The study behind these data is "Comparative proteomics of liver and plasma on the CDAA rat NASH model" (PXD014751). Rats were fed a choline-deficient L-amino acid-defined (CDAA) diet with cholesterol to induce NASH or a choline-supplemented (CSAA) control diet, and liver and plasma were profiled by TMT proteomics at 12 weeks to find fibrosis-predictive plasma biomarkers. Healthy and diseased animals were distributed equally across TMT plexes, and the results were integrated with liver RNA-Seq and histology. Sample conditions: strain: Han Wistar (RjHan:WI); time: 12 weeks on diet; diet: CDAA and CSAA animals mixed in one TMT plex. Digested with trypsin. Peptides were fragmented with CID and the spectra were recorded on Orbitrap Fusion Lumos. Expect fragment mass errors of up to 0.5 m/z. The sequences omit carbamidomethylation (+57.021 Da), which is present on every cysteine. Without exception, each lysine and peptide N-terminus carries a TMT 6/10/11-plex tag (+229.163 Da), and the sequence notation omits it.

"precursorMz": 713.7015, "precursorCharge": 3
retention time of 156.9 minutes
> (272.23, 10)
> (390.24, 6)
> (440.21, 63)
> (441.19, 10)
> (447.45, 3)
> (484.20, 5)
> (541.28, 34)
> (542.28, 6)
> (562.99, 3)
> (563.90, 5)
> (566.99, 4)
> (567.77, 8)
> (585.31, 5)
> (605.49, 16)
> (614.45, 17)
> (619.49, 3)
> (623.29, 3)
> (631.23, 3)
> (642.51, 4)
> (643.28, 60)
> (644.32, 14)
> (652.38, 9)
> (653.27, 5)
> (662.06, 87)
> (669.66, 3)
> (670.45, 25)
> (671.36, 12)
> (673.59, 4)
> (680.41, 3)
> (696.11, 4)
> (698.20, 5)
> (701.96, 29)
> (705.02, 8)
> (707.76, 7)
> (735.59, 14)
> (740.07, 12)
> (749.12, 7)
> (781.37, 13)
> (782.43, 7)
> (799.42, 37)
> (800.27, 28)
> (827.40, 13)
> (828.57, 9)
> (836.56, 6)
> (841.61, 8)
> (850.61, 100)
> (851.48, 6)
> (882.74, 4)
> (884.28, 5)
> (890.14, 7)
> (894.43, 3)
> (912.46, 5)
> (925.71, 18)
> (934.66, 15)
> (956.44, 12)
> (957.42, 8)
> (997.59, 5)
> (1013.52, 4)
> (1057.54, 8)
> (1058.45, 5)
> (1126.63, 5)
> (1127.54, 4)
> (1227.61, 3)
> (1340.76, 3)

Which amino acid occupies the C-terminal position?
Arginine (R).

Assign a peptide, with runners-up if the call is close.
CPGVPSGLETLEETPAPR
How sure: high
Competing matches: none in contention

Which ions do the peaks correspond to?
  272.23 y2
  390.24 b1
  440.21 y4
  441.19 y4 M+1
  541.28 y5
  542.28 y5 M+1
  563.90 b9++
  605.49 b10-H2O++
  614.45 b10++
  643.28 b4
  644.32 b4 M+1
  652.38 y6-H2O
  662.06 b11-H2O++
  670.45 y6
  671.36 y6 M+1
  735.59 b12++
  740.07 y14-H2O++
  781.37 y7-H2O
  799.42 y7
  827.40 b6
  828.57 b6 M+1
  850.61 b14++
  884.28 b7
  894.43 y8-H2O
  912.46 y8
  925.71 b16-H2O++
  934.66 b16++
  997.59 b8
  1013.52 y9
  1126.63 b9
  1127.54 b9 M+1
  1227.61 b10
  1340.76 b11

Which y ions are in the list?
y2, y4, y5, y6, y7, y8 and y9.

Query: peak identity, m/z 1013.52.
Peak m/z 1013.52 -> y9: the last 9 residues (TLEETPAPR), charge 1+.